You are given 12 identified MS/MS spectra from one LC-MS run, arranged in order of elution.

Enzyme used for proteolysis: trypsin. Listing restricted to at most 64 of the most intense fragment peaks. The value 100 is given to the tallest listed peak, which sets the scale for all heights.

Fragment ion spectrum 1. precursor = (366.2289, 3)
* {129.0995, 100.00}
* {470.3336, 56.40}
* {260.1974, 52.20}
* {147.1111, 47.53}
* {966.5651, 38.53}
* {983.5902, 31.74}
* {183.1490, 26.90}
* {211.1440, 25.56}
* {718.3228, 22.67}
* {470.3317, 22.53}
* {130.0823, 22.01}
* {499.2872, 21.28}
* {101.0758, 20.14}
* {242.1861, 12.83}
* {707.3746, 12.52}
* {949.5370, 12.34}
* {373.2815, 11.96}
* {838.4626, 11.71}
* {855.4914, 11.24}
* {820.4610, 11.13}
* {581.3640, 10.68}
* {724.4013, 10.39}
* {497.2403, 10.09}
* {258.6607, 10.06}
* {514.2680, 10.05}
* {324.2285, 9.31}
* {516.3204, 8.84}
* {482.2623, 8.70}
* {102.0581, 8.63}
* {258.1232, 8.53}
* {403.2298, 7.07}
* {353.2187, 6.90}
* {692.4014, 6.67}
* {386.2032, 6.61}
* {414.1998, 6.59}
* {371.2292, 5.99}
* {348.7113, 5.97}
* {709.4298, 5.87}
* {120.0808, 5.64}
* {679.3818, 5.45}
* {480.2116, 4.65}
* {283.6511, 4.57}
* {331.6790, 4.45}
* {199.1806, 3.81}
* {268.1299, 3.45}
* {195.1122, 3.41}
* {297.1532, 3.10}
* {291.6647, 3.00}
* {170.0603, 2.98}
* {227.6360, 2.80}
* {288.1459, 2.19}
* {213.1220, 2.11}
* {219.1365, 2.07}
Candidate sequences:
#1 IKEQQPILK - almost certain
Calculated mass: 1095.6652 Da | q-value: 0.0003
What each peak is: y(1)+ (147.1111), y(2)+ (260.1974), y(3)+ (373.2815), y(4)+ (470.3336), y(7)+ (855.4914), y(8)+ (983.5902), b(2)+ (242.1861), b(3)+ (371.2292), b(4)+ (499.2872), b(6)+ (724.4013), y(5)-NH3+ (581.3640), y(6)-NH3+ (709.4298), y(7)-NH3+ (838.4626), y(8)-NH3+ (966.5651), b(3)-H2O+ (353.2187), b(4)-NH3+ (482.2623), b(6)-NH3+ (707.3746), b(7)-NH3+ (820.4610), internal PI-CO (183.1490), internal PI (211.1440), internal PIL (324.2285), internal KEQ (386.2032)

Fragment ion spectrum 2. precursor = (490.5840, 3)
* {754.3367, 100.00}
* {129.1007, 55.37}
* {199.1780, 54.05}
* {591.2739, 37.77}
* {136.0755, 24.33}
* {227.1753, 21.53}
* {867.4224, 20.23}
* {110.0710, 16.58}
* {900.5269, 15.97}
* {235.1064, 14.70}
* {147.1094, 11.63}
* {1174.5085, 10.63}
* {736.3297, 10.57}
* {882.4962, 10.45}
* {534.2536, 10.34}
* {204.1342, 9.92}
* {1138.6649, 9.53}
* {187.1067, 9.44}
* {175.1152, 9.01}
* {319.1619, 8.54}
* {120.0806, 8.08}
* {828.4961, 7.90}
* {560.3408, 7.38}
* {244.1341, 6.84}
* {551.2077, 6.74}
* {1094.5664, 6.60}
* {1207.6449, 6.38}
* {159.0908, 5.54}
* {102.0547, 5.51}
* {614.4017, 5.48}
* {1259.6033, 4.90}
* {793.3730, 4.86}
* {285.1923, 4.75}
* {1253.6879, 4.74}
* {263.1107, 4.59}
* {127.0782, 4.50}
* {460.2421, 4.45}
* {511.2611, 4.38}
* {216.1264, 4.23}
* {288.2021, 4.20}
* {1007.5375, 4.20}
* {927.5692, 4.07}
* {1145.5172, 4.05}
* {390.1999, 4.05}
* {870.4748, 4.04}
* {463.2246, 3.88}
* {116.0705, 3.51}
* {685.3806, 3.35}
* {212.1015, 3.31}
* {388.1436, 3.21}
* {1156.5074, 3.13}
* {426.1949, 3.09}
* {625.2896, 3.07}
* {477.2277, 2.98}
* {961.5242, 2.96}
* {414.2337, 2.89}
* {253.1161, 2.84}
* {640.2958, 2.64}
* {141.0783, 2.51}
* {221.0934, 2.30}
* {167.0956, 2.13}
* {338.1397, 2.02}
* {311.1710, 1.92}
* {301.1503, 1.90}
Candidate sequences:
#1 DFLSHNAPKPSEK - highly likely
Calculated mass: 1468.7310 Da | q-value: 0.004
What each peak is: y(4)+ (460.2421), y(6)+ (685.3806), y(8)+ (870.4748), y(9)+ (1007.5375), y(10)+ (1094.5664), y(11)+ (1207.6449), b(4)+ (463.2246), a(2)+ (235.1064), imm. E (102.0547), imm. H (110.0710), imm. F (120.0806)

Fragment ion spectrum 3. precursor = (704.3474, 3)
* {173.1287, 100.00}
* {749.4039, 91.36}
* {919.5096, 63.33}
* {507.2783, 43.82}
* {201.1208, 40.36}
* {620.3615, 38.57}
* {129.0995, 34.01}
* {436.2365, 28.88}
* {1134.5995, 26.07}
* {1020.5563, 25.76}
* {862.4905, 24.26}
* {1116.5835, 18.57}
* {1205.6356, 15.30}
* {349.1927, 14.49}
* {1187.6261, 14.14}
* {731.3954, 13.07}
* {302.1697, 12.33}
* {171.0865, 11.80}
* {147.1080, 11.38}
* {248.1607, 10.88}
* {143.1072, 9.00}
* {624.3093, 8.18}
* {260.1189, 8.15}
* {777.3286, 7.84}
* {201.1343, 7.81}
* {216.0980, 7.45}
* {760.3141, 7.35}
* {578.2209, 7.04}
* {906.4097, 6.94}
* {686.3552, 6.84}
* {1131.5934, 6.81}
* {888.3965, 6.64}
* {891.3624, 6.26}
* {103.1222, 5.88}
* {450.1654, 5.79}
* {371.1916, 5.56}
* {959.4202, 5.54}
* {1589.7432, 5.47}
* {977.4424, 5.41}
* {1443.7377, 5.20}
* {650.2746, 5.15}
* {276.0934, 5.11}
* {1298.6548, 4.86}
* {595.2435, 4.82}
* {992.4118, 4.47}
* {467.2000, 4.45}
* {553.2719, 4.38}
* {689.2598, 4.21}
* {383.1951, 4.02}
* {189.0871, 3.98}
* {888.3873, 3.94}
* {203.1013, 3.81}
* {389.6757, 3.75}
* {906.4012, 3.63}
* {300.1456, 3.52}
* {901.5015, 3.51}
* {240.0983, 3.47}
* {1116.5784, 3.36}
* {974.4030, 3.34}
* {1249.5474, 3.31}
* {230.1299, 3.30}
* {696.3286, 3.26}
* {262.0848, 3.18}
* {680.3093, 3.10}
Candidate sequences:
#1 SLTSNM[Oxidation]QQANTGIEIASTTK - almost certain
Calculated mass: 2110.0212 Da | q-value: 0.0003
What each peak is: y(2)+ (248.1607), y(4)+ (436.2365), y(5)+ (507.2783), y(6)+ (620.3615), y(7)+ (749.4039), y(8)+ (862.4905), y(9)+ (919.5096), y(10)+ (1020.5563), y(11)+ (1134.5995), y(12)+ (1205.6356), b(2)+ (201.1208), b(3)+ (302.1697), b(6)+ (650.2746), b(8)+ (906.4012), b(9)+ (977.4424), b(12)+ (1249.5474), y(9)-H2O+ (901.5015), y(11)-H2O+ (1116.5835), y(12)-H2O+ (1187.6261), y(14)-H2O+ (1443.7377), b(4)-H2O+ (371.1916), b(8)-H2O+ (888.3873), b(9)-H2O+ (959.4202), a(2)+ (173.1287), internal TS (189.0871), internal TT (203.1013), internal NT (216.0980), internal NM[Oxidation] (262.0848), internal TSNM[Oxidation] (450.1654)

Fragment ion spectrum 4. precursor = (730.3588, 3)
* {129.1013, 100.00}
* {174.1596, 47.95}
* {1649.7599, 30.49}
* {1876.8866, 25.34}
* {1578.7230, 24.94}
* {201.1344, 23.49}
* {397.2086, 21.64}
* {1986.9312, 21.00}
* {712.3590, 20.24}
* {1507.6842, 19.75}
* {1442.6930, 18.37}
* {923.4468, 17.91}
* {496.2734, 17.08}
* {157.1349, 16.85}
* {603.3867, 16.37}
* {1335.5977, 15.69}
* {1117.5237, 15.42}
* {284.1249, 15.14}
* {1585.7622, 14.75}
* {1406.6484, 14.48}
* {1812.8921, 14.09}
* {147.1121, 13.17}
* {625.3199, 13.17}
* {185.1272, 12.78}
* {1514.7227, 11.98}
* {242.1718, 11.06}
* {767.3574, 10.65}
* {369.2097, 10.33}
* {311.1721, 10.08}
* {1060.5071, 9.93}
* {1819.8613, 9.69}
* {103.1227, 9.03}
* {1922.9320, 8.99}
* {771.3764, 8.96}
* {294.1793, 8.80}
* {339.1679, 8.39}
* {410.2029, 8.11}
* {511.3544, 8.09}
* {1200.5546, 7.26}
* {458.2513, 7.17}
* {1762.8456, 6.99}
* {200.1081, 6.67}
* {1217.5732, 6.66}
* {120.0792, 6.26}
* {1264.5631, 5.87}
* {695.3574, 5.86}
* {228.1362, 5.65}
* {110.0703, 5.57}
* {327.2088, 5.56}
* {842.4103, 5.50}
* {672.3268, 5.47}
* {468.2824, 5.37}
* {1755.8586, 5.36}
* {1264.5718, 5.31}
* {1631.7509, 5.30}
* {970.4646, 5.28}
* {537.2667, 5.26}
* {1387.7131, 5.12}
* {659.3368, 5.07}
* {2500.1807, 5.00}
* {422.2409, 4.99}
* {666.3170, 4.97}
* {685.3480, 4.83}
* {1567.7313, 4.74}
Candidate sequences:
#1 LAQGGLAATAAM[Oxidation]GHGVTEDQFK - almost certain
Calculated mass: 2188.0583 Da | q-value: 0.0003
What each peak is: y(1)+ (147.1121), y(2)+ (294.1793), y(3)+ (422.2409), y(4)+ (537.2667), y(6)+ (767.3574), y(8)+ (923.4468), y(9)+ (1060.5071), y(10)+ (1117.5237), y(11)+ (1264.5631), y(12)+ (1335.5977), y(13)+ (1406.6484), y(14)+ (1507.6842), y(15)+ (1578.7230), y(16)+ (1649.7599), y(17)+ (1762.8456), y(18)+ (1819.8613), y(19)+ (1876.8866), b(2)+ (185.1272), y(1)-H2O+ (129.1013), y(15)-CH4SO+ (1514.7227), y(16)-CH4SO+ (1585.7622), y(16)-H2O+ (1631.7509), y(18)-CH4SO+ (1755.8586), y(19)-CH4SO+ (1812.8921), y(20)-H2O+ (1986.9312), b(5)-NH3+ (410.2029), a(2)+ (157.1349), internal GGL (228.1362), imm. H (110.0703), imm. F (120.0792)

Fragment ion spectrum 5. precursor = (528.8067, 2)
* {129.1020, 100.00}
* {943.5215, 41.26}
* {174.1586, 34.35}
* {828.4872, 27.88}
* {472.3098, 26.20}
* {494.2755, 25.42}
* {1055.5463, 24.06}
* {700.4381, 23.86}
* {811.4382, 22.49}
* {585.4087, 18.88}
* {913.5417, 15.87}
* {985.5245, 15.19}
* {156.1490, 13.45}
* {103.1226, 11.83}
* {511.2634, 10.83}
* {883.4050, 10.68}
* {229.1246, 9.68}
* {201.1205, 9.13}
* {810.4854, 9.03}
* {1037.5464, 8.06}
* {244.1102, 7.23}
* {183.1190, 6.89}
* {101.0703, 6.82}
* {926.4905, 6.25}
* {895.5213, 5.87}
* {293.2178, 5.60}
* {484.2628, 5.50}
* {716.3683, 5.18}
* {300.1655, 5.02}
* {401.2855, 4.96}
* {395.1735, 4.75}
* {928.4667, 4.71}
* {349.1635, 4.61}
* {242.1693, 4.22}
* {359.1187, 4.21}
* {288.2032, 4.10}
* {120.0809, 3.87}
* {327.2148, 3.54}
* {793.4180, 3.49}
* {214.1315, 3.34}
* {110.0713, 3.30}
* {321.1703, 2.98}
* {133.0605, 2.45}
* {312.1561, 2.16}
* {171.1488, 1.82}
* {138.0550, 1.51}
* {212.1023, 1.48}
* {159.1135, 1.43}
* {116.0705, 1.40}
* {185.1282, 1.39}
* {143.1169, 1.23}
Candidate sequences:
#1 IDQDIALIR - almost certain
Calculated mass: 1055.5975 Da | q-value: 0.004
What each peak is: y(2)+ (288.2032), y(3)+ (401.2855), y(5)+ (585.4087), y(6)+ (700.4381), y(7)+ (828.4872), y(8)+ (943.5215), y(7)-H2O+ (810.4854), y(8)-NH3+ (926.4905), a(2)+ (201.1205), internal DQD (359.1187), imm. Q (101.0703)

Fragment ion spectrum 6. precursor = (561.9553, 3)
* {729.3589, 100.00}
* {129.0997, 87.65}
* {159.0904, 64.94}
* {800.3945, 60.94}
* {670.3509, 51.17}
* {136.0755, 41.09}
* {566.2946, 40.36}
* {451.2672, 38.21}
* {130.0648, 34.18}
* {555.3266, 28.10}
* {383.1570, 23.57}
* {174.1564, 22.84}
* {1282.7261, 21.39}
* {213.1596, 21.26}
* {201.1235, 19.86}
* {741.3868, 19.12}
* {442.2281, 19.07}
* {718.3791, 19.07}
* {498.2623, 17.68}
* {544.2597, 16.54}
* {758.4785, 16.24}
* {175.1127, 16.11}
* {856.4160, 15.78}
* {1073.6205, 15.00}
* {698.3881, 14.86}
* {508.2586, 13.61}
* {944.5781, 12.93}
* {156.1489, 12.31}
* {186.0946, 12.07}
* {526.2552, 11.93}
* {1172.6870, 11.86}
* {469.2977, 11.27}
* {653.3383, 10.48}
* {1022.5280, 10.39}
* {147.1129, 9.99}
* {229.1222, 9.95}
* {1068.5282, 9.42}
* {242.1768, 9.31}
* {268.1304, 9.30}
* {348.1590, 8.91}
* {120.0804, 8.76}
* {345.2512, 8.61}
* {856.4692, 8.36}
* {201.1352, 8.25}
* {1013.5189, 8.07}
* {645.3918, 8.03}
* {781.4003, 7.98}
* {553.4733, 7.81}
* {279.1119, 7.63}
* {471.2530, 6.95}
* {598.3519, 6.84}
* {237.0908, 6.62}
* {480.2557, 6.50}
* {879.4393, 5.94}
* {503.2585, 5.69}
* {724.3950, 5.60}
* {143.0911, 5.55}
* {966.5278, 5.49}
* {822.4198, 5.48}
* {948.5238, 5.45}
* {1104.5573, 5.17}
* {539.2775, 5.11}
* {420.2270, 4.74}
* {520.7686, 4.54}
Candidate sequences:
#1 LKDLNNWAYDYLR - highly likely
Calculated mass: 1682.8417 Da | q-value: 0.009
What each peak is: y(3)+ (451.2672), y(4)+ (566.2946), y(5)+ (729.3589), y(6)+ (800.3945), b(6)+ (698.3881), imm. Y (136.0755), imm. W (159.0904)
Probable second peptide in the scan: NATVQVESVIEQLKK, charge 3, m/z 562.65; its peaks: y(1)+ (147.1129), y(5)+ (645.3918), y(6)+ (758.4785), y(8)+ (944.5781), y(9)+ (1073.6205), y(10)+ (1172.6870)

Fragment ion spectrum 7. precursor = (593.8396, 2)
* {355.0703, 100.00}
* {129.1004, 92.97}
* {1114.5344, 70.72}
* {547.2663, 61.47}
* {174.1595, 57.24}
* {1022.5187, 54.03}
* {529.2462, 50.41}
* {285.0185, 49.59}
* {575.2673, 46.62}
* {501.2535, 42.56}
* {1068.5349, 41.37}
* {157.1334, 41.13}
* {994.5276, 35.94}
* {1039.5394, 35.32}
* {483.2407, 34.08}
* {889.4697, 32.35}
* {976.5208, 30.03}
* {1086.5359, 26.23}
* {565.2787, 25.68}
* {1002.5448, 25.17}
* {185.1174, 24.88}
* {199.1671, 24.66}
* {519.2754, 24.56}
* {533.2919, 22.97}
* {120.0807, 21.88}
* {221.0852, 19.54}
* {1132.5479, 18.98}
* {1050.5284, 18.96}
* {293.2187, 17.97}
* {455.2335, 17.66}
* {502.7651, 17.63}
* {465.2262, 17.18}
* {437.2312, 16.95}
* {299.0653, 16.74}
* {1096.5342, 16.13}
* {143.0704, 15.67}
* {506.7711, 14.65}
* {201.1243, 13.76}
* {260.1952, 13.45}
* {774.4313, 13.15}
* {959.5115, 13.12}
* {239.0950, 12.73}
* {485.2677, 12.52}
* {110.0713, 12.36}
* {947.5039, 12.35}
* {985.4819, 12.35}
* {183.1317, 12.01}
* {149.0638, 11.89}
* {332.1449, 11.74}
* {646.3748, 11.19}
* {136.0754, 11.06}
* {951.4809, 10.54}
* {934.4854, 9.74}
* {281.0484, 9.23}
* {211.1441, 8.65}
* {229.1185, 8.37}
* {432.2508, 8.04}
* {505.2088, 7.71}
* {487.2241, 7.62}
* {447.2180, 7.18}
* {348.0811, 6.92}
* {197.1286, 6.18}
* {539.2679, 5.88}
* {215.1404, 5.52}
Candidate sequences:
#1 AILDQITGDLK - highly likely
Calculated mass: 1185.6605 Da | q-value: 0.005
What each peak is: y(2)+ (260.1952), y(4)+ (432.2508), y(5)+ (533.2919), y(6)+ (646.3748), y(7)+ (774.4313), y(8)+ (889.4697), y(9)+ (1002.5448), y(1)-H2O+ (129.1004), a(2)+ (157.1334)

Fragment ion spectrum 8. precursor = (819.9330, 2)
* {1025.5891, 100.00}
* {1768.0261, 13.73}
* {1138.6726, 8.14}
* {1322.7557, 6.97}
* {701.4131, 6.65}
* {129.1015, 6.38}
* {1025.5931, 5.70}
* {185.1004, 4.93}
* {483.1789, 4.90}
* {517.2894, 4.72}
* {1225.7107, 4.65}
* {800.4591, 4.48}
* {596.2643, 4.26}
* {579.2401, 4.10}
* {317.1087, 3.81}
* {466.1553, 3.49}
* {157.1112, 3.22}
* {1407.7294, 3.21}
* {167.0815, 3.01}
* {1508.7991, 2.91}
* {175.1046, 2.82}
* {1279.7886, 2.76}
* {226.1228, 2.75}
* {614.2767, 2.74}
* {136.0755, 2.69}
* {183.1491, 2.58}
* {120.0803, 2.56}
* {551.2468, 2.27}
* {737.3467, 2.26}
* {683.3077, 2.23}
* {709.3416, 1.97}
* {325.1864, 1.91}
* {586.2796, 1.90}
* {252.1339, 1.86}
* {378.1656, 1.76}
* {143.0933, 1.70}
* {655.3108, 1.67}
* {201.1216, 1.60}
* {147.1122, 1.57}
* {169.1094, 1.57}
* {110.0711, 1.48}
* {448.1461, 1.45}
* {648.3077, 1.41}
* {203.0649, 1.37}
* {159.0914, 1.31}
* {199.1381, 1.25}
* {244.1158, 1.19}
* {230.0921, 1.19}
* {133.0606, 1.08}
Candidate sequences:
#1 SDNPSLPQVAIGWVR - almost certain
Calculated mass: 1637.8526 Da | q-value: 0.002
What each peak is: y(4)+ (517.2894), y(6)+ (701.4131), y(9)+ (1025.5891), y(10)+ (1138.6726), y(11)+ (1225.7107), y(12)+ (1322.7557), b(2)+ (203.0649), b(3)+ (317.1087), b(6)+ (614.2767), b(5)-H2O+ (483.1789), b(6)-H2O+ (596.2643), a(6)+ (586.2796), internal SL (201.1216), internal PQV (325.1864), imm. W (159.0914)

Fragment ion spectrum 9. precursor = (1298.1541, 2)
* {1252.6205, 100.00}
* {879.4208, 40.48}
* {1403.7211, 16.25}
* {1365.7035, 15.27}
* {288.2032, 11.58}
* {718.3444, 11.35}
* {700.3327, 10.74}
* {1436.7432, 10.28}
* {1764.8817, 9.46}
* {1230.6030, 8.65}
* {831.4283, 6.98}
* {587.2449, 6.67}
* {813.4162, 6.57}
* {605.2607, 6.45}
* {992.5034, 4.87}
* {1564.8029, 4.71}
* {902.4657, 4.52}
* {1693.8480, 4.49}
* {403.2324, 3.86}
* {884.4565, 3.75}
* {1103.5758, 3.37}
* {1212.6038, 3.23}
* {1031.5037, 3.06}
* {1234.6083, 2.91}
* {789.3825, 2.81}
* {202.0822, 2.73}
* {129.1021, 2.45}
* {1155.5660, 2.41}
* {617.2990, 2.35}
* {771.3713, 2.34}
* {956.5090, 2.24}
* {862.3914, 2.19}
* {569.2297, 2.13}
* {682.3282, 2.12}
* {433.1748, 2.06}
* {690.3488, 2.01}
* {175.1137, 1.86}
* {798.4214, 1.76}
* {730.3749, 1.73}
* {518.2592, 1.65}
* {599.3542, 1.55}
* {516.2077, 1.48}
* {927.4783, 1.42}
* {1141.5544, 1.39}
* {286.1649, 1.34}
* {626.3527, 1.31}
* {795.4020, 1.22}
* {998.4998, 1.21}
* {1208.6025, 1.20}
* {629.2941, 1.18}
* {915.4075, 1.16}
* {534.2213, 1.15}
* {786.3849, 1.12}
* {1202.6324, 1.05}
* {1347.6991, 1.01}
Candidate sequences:
#1 TMAETALIAEQAIPYIPTYDDLR - almost certain
Calculated mass: 2594.2938 Da | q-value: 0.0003
What each peak is: y(2)+ (288.2032), y(3)+ (403.2324), y(4)+ (518.2592), y(7)+ (879.4208), y(8)+ (992.5034), y(9)+ (1155.5660), y(10)+ (1252.6205), y(11)+ (1365.7035), y(12)+ (1436.7432), y(13)+ (1564.8029), y(14)+ (1693.8480), y(15)+ (1764.8817), b(4)+ (433.1748), b(5)+ (534.2213), b(6)+ (605.2607), b(7)+ (718.3444), b(8)+ (831.4283), b(9)+ (902.4657), b(10)+ (1031.5037), b(12)+ (1230.6030), y(7)-NH3+ (862.3914), y(10)-H2O+ (1234.6083), y(11)-H2O+ (1347.6991), b(5)-H2O+ (516.2077), b(6)-H2O+ (587.2449), b(7)-H2O+ (700.3327), b(8)-H2O+ (813.4162), b(9)-H2O+ (884.4565), b(11)-H2O+ (1141.5544), b(12)-H2O+ (1212.6038), a(7)+ (690.3488)

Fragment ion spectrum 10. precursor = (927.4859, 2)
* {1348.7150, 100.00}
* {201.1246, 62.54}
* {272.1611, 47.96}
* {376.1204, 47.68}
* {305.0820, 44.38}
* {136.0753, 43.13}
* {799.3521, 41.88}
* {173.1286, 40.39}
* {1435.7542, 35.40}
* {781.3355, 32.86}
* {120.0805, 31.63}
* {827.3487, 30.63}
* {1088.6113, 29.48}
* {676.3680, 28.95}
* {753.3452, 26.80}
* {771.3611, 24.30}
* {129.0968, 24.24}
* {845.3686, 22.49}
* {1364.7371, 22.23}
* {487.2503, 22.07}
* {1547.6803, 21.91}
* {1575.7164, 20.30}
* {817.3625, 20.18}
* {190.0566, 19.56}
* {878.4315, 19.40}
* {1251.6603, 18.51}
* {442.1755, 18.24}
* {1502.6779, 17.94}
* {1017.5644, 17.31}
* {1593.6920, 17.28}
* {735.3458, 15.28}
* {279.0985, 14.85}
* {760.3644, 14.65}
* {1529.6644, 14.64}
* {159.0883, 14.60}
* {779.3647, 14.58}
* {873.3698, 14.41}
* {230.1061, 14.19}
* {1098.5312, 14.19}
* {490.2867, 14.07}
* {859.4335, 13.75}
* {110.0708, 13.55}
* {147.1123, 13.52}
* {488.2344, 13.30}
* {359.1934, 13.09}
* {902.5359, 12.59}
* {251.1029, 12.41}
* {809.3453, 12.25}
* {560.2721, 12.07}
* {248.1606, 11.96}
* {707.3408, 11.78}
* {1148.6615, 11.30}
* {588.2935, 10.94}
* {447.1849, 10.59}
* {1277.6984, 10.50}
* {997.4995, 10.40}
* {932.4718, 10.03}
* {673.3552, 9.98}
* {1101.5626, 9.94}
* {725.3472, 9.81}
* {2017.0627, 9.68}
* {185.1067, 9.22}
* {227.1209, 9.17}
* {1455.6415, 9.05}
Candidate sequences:
#1 SLAFSPYADLLWLETK - almost certain
Calculated mass: 1852.9611 Da | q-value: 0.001
What each peak is: y(1)+ (147.1123), y(2)+ (248.1606), y(4)+ (490.2867), y(5)+ (676.3680), y(7)+ (902.5359), y(8)+ (1017.5644), y(9)+ (1088.6113), y(10)+ (1251.6603), y(11)+ (1348.7150), y(12)+ (1435.7542), b(2)+ (201.1246), b(3)+ (272.1611), y(3)-H2O+ (359.1934), a(2)+ (173.1286), internal PYAD (447.1849), internal PYADL (560.2721), internal PYADLL (673.3552), imm. F (120.0805), imm. Y (136.0753)

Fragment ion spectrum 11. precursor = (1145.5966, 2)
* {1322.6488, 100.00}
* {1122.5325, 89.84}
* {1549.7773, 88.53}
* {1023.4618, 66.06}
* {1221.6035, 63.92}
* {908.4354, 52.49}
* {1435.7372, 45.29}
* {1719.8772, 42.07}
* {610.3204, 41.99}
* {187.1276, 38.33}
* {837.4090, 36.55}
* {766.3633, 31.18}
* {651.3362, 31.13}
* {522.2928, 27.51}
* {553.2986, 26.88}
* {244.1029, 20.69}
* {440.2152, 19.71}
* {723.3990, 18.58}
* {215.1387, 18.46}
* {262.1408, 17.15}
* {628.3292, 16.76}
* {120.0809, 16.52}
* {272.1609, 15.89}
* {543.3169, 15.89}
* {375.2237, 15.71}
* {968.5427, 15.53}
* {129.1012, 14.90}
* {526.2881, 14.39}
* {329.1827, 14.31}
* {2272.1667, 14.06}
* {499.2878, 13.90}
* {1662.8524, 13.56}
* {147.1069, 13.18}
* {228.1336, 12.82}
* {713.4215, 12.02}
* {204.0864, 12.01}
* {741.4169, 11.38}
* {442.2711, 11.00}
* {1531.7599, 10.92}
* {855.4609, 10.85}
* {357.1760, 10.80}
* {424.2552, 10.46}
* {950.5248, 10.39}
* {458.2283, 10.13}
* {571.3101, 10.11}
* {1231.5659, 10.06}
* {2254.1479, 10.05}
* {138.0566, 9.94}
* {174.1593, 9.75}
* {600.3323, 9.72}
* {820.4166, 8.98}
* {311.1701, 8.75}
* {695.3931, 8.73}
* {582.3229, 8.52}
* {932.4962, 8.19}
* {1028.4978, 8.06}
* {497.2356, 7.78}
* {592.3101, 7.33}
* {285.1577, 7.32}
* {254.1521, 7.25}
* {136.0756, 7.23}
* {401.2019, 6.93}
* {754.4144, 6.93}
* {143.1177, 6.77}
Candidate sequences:
#1 TLGEGLGINLTVVDAADEFLDK - almost certain
Calculated mass: 2289.1740 Da | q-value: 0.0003
What each peak is: y(2)+ (262.1408), y(3)+ (375.2237), y(4)+ (522.2928), y(5)+ (651.3362), y(6)+ (766.3633), y(7)+ (837.4090), y(8)+ (908.4354), y(9)+ (1023.4618), y(10)+ (1122.5325), y(11)+ (1221.6035), y(12)+ (1322.6488), y(13)+ (1435.7372), y(14)+ (1549.7773), y(15)+ (1662.8524), y(16)+ (1719.8772), b(2)+ (215.1387), b(3)+ (272.1609), b(4)+ (401.2019), b(5)+ (458.2283), b(6)+ (571.3101), b(7)+ (628.3292), b(8)+ (741.4169), b(9)+ (855.4609), b(10)+ (968.5427), y(1)-H2O+ (129.1012), y(14)-H2O+ (1531.7599), b(3)-H2O+ (254.1521), b(5)-H2O+ (440.2152), b(6)-H2O+ (553.2986), b(7)-H2O+ (610.3204), b(8)-H2O+ (723.3990), b(10)-H2O+ (950.5248), a(6)+ (543.3169), a(7)+ (600.3323), a(8)+ (713.4215), internal IN (228.1336), internal GIN (285.1577), internal NLT-H2O (311.1701), internal NLT (329.1827), internal LGEG (357.1760), imm. F (120.0809)

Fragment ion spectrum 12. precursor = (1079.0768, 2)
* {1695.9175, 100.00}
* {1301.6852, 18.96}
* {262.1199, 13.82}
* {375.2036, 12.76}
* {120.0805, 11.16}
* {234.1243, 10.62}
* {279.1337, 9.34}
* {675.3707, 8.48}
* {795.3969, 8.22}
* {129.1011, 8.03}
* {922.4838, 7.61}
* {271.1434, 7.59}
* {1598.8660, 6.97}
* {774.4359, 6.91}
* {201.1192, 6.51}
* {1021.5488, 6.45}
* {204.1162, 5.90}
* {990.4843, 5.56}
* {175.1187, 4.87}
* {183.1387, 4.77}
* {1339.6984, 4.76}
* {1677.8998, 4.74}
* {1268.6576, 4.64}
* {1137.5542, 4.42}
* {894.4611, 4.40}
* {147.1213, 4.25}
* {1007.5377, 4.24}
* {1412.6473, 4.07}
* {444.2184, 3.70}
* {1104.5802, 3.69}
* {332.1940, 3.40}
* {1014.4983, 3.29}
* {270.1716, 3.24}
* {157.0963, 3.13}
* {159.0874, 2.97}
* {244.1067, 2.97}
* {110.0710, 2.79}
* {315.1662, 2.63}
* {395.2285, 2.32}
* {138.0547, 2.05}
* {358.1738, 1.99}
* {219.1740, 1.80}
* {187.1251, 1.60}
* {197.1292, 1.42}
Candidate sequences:
#1 NFLSPPSIGEEIVVTIEQGK - highly likely
Calculated mass: 2156.1365 Da | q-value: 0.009
What each peak is: y(3)+ (332.1940), y(6)+ (675.3707), y(7)+ (774.4359), y(12)+ (1301.6852), y(15)+ (1598.8660), y(16)+ (1695.9175), b(2)+ (262.1199), b(3)+ (375.2036), y(1)-H2O+ (129.1011), y(3)-NH3+ (315.1662), y(16)-H2O+ (1677.8998), b(2)-H2O+ (244.1067), b(3)-NH3+ (358.1738), a(2)+ (234.1243), internal LSPP (395.2285), imm. F (120.0805)